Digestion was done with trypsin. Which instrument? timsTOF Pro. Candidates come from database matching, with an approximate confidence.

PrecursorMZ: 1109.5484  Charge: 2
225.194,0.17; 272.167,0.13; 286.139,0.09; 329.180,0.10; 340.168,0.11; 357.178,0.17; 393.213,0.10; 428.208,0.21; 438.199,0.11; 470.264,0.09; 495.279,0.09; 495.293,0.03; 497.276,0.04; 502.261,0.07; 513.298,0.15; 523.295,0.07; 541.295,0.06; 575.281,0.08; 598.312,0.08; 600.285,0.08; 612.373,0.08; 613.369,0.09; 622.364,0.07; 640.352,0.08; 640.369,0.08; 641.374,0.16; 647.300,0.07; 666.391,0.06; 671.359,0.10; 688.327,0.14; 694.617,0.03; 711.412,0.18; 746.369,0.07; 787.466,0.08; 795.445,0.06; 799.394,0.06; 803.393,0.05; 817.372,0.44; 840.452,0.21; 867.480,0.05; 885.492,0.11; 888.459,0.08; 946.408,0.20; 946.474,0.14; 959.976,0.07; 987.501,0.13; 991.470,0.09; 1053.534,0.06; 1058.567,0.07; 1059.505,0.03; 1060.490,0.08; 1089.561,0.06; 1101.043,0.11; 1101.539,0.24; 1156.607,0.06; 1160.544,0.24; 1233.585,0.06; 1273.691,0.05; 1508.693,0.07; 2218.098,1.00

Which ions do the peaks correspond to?
* 272.167 = y2+ +PR
* 502.261 = y4+ +TE
* 688.327 = y6+ +GE
* 817.372 = y7+ +E
* 946.408 = y8+ +E
* 1059.505 = y9+ +L
* 1160.544 = y10+ +T
* 959.976 = y18++
* 357.178 = b4+
* 470.264 = b5+ +L
* 541.295 = b6+ +A
* 640.369 = b7+ +V
* 711.412 = b8+ +A
* 840.452 = b9+ +E
* 987.501 = b10+ +F
* 1058.567 = b11+ +A
* 523.295 = b6-H2O+
* 622.364 = b7-H2O+
* 612.373 = a7+
* 1101.043 = precursor-NH3++
* 2218.098 = precursor+
* 286.139 = DGL internal
* 1101.539 = precursor-NH3++ iso1

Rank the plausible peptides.
LADGLAVAEFATLEEGETEPR (0.99)

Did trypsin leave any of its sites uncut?
No, none.

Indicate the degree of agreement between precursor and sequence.
Calculated m/z 1109.5473 implies an error of +1.0 ppm.

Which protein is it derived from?
UvrABC system protein A (uvrA, A0A0H3CB72), residues 231 to 251.

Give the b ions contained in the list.
b4, b5, b6, b7, b8, b9, b10 and b11.